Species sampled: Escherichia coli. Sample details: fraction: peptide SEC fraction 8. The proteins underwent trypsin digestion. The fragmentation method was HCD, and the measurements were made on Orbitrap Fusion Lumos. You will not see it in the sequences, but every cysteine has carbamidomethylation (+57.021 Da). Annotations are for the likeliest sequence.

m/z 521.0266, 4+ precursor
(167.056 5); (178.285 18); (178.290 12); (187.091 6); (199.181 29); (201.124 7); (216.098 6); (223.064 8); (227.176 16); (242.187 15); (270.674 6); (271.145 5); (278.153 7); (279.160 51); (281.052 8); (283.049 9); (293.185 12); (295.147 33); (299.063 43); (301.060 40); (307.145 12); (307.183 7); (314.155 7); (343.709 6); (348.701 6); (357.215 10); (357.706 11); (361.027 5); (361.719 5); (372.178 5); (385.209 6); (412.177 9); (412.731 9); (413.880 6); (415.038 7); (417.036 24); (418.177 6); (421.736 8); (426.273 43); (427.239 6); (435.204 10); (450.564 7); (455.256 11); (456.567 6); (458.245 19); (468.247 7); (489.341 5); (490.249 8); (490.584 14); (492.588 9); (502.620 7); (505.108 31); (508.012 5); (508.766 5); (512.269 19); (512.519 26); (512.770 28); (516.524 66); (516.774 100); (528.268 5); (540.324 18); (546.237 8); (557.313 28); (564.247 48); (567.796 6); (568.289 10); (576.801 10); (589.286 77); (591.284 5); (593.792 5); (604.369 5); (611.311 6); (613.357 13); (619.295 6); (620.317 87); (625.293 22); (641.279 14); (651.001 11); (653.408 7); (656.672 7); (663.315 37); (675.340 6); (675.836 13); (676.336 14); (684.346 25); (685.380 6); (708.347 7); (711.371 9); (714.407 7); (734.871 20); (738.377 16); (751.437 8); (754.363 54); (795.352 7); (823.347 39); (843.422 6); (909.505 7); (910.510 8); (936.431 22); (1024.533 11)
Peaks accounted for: 489.341 y4, 604.369 y5, 751.437 y6, 909.505 y8, 455.256 y8++, 1024.533 y9, 512.770 y9++, 576.801 y10++, 620.317 y11++, 413.880 y11+++, 684.346 y12++, 456.567 y12+++, 734.871 y13++, 490.249 y13+++, 656.672 y17+++, 242.187 b2, 357.215 b3, 613.357 b5, 307.183 b5++, 714.407 b6, 357.706 b6++, 421.736 b7++, 567.796 y10-H2O++, 568.289 y10-NH3++, 611.311 y11-H2O++, 675.340 y12-H2O++, 675.836 y12-NH3++, 348.701 b6-H2O++, 412.731 b7-H2O++, 516.524 precursor-H2O++++, 516.774 precursor-NH3++++, 372.178 internal-DLE[+14.0157], 490.584 y13+++ isotope, 676.336 y12-NH3++ isotope, 910.510 y8 isotope
Matches:
1. LKDLE[+14.0157]TQSQDGTFDKLTK	0.85
2. something else	0.15
Modified residues: methylation on E5
Chemical formula: C90H149N23O33
Calculated mass: 2080.0688 Da
Bonds covered: 12 of 17
Species: Escherichia coli
Precursor neutral mass: 2080.077 Da